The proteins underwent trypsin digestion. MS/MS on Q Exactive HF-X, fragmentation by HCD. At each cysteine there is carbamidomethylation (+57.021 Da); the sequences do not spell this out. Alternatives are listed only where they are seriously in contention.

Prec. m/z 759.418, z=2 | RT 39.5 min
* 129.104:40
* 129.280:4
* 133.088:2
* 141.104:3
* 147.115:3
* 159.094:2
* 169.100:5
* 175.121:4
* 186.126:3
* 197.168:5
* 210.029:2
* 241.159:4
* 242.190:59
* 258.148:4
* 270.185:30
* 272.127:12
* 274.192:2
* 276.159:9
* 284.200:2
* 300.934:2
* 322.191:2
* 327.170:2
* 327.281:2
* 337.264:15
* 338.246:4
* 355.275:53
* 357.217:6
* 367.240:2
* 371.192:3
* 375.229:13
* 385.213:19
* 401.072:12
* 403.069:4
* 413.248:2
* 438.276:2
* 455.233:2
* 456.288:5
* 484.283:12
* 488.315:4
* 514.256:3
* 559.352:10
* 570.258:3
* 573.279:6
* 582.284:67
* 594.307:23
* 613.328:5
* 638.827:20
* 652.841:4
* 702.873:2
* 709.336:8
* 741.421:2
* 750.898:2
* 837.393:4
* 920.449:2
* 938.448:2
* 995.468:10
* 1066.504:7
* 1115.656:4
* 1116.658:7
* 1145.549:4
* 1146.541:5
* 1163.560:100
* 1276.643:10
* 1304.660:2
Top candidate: LKIPAGTQN(+0.98)GTNFR, secure
Explained intensity: 63%
From protein: Chaperone protein DnaJ (dnaJ, A0A1D2LEQ7)
Protein positions: 238-251
Ions assigned:
internal PA-CO: 141.104
internal PA: 169.100
y1: 175.121
b2: 242.190
y2: 322.191
internal PAGT: 327.170
a3: 327.281
b3-H2O: 337.264
b3-NH3: 338.246
b3: 355.275
internal PAGTQ: 455.233
internal PAGTQN(+0.98): 570.258
y11-H2O^2+: 573.279
y11^2+: 582.284
y5: 594.307
y12^2+: 638.827
y13^2+: 702.873
y6: 709.336
precursor-NH3^2+: 750.898
y7: 837.393
y8: 938.448
y9: 995.468
y10: 1066.504
y11-H2O: 1145.549
y11-NH3: 1146.541
y11: 1163.560
y12: 1276.643